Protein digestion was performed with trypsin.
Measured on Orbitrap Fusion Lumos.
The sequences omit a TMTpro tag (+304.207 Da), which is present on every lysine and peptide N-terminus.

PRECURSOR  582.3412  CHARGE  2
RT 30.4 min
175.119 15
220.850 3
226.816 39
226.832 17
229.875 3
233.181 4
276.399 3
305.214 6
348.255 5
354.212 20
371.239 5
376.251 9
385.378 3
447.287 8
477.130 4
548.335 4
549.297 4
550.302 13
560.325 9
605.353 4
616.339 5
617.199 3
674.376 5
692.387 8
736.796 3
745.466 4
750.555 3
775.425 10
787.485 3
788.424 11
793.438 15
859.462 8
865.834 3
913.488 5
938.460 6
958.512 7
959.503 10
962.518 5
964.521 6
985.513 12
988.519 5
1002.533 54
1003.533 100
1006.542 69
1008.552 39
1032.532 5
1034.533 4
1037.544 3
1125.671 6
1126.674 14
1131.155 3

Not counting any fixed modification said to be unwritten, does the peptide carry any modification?
The answer is no.

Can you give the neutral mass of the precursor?
Take the m/z, subtract 1.00728, multiply what remains by 2, and you get 1162.668 Da.

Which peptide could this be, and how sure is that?
1) AATGSTPVR, confident

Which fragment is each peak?
175.119 (y(1)), 305.214 (tag ion), 348.255 (a(1)), 354.212 (y(3)-NH3), 371.239 (y(3)), 376.251 (b(1)), 447.287 (b(2)), 548.335 (b(3)), 605.353 (b(4)), 616.339 (y(6)), 674.376 (b(5)-H2O), 692.387 (b(5)), 775.425 (b(6)-H2O), 788.424 (y(8)), 793.438 (b(6))